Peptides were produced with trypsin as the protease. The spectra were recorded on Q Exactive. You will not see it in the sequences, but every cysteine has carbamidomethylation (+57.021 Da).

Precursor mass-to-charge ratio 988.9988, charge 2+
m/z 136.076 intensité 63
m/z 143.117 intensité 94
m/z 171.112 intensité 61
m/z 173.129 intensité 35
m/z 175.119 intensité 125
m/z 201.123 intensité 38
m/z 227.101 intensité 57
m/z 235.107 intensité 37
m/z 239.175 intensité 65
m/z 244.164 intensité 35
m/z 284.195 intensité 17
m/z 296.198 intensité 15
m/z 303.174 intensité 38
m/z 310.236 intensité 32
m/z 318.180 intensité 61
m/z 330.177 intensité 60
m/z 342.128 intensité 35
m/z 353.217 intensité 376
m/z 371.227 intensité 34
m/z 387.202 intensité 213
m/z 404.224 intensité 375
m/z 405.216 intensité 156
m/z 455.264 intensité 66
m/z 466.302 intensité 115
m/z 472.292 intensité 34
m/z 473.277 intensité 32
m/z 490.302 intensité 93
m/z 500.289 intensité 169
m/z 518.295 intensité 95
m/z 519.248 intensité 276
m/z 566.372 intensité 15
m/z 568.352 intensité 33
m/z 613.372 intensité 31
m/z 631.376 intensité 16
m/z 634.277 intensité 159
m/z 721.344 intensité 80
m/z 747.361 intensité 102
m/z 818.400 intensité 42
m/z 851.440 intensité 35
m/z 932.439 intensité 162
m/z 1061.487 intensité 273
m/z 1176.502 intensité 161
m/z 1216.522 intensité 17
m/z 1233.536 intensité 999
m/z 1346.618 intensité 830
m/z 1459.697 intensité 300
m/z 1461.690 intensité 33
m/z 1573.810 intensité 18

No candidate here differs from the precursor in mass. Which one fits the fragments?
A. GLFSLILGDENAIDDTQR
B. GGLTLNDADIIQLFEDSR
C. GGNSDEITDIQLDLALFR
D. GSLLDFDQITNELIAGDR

A - GLFSLILGDENAIDDTQR. How many b and y ions match? 18 for A, 1 for B, 1 for C and 2 for D.

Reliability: 99%
Peak assignments:
* 143.117 = a2
* 171.112 = b2
* 173.129 = internal SL-CO
* 175.119 = y1
* 201.123 = internal SL
* 235.107 = internal FS
* 284.195 = internal ILG
* 303.174 = y2
* 318.180 = b3
* 387.202 = b4-H2O
* 404.224 = y3
* 405.216 = b4
* 490.302 = a5
* 500.289 = b5-H2O
* 518.295 = b5
* 519.248 = y4
* 613.372 = b6-H2O
* 631.376 = b6
* 634.277 = y5
* 721.344 = y13-H2O²⁺
* 747.361 = y6
* 818.400 = y7
* 932.439 = y8
* 1061.487 = y9
* 1176.502 = y10
* 1216.522 = y11-NH3
* 1233.536 = y11
* 1346.618 = y12
* 1459.697 = y13